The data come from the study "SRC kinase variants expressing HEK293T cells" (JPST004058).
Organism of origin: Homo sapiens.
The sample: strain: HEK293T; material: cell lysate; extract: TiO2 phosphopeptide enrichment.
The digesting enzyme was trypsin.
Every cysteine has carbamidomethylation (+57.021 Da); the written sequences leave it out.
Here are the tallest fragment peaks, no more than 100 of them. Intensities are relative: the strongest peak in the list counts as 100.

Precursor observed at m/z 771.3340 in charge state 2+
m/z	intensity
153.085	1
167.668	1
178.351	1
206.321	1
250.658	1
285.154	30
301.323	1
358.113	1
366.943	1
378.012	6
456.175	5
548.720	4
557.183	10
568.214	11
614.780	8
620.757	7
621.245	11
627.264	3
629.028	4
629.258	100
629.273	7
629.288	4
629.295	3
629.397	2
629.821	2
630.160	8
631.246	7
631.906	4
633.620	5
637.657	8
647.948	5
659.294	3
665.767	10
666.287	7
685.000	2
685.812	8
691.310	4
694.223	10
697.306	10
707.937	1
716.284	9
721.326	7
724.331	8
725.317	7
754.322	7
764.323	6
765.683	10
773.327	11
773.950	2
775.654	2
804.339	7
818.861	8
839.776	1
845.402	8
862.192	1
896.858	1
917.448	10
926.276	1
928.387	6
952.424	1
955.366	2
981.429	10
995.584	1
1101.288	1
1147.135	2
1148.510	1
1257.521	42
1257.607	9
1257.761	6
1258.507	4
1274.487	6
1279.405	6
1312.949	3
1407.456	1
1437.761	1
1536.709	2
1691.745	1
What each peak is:
y6	804.339
y7	917.448
y9	1257.521
y9^2	629.258
y10^2	685.812
b3	285.154
y9-NH3^2	620.757
int PY[Phospho]LN	568.214
Candidate: NGIPY[Phospho]LNQEEER
Confidence: 0.75
Next best: something else - 0.25